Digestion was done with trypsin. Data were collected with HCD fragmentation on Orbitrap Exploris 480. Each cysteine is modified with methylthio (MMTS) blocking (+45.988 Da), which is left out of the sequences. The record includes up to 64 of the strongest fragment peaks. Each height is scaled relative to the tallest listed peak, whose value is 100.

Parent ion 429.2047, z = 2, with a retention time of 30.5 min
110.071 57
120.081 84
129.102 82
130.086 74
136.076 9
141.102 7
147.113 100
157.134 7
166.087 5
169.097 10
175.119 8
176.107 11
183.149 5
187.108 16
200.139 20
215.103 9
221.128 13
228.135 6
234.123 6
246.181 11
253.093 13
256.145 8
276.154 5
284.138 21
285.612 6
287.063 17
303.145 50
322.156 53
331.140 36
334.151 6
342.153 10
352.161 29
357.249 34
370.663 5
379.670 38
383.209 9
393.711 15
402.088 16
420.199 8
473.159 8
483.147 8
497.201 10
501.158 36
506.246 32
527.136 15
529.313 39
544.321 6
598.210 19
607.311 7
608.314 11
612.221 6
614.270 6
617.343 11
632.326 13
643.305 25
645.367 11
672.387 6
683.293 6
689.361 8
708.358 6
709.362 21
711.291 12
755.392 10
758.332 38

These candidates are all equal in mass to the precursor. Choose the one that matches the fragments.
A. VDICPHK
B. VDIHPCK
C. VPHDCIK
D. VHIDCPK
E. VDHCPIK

E (VDHCPIK). Matched b and y ions stand at 7 for A, 7 for B, 6 for C, 4 for D and 12 for E.

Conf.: firm, 99%
Labelled peaks:
  110.071 immonium H
  129.102 y1-H2O
  130.086 y1-NH3
  147.113 y1
  187.108 a2
  215.103 b2
  253.093 int(DH)
  287.063 int(HC)
  322.156 y5^2
  334.151 b3-H2O
  352.161 b3
  357.249 y3
  370.663 y6-H2O^2
  379.670 y6^2
  402.088 int(DHC)
  420.199 precursor-H2O^2
  483.147 b4-H2O
  497.201 int(HCPI)
  501.158 b4
  506.246 y4
  598.210 b5
  643.305 y5
  711.291 b6
  758.332 y6